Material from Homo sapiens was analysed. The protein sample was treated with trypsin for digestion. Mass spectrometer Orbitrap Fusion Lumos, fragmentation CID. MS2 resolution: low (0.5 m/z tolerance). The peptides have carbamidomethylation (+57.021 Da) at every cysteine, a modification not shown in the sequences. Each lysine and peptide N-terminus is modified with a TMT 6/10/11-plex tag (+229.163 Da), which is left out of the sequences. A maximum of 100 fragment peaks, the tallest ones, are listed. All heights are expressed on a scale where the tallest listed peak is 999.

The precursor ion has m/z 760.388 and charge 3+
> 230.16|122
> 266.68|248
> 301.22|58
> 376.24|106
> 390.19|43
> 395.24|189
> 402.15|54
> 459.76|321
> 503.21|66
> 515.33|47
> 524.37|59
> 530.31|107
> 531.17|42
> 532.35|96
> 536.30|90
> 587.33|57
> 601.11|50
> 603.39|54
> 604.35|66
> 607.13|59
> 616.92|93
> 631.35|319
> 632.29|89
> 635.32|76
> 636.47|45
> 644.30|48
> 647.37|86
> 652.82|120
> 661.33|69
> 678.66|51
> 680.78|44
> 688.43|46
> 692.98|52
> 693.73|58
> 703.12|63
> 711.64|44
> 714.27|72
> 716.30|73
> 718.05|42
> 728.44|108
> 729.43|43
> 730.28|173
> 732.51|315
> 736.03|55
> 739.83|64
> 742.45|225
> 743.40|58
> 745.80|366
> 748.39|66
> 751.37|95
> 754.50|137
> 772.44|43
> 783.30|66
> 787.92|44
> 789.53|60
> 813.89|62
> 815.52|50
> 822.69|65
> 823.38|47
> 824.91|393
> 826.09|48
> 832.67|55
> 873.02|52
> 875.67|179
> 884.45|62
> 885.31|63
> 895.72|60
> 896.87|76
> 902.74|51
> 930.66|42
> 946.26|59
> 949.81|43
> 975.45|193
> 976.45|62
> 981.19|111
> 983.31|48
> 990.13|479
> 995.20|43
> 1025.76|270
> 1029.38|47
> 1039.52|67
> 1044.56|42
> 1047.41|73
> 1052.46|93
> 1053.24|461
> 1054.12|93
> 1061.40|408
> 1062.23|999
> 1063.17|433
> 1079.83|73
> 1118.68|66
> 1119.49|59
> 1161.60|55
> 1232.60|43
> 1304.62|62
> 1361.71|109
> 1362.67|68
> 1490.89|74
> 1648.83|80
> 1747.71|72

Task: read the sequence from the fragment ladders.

Converting the precursor at m/z 760.388 (3+) to neutral mass gives 2278.142 Da.

Take water plus a proton (19.018) as the start and read the y series from the C-terminus:
y2 532.35: +513.33 = a gap that could be K(+229.16) + R
y3 661.33: +128.98 = E
y4 732.51: +71.18 = A
y5 789.53: +57.02 = G
y ion 1118.68: +329.15 = an unresolved gap
y ion 1304.62: +185.94 = W
y ion 1648.83: +344.21 = an unresolved gap
Interval from the last y ion to the full peptide (MH+): 630.32 = an unresolved gap

The b series goes from the N-terminus, and its starting value is a proton (1.007):
b1 301.22: +300.21 = A with the terminal +229.16
b3 530.31: +229.09 = a gap that could be D + N, or Q + T
b4 631.35: +101.04 = T
b5 728.44: +97.09 = P
b6 815.52: +87.08 = S
b7 975.45: +159.93 = C(+57.02)
b8 1161.60: +186.15 = W
b9 1232.60: +71.00 = A
b10 1361.71: +129.11 = E
b ion 1747.71: +386.00 = an unresolved gap
Delta mass, final b ion to full peptide (MH+ minus water): 513.43 = a gap that could be K(+229.16) + R

b 1361.71 plus y 789.53 differs from the neutral mass plus two protons by 128.92 = E

That gives A[gap 229.09]TPSCWAEEGAE[gap 513.33]; these steps do not settle the rest.

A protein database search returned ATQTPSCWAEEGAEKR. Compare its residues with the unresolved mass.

TQ weighs 229.106, for the gap of 229.09.
K[TMT6plex]R weighs 513.359, for the gap of 513.33.
Total: 2278.142 Da calculated, 2278.142 Da from the precursor.

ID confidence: 0.99
Peak assignments:
266.68: y2++
301.22: b1
395.24: y5++
459.76: y6++
524.37: y7++
530.31: b3
531.17: b3 iso1
532.35: y2
603.39: a4
616.92: b9++
631.35: b4
632.29: b4 iso1
652.82: y9++
661.33: y3
728.44: b5
729.43: b5 iso1
732.51: y4
745.80: b11++
754.50: p-H2O+++
772.44: y5-NH3
789.53: y5
815.52: b6
824.91: y12++
875.67: y13++
975.45: b7
976.45: b7 iso1
981.19: y15-H2O++
990.13: y15++
1053.24: b15++
1118.68: y8
1119.49: y8 iso1
1161.60: b8
1232.60: b9
1304.62: y9
1361.71: b10
1362.67: b10 iso1
1648.83: y12
1747.71: b14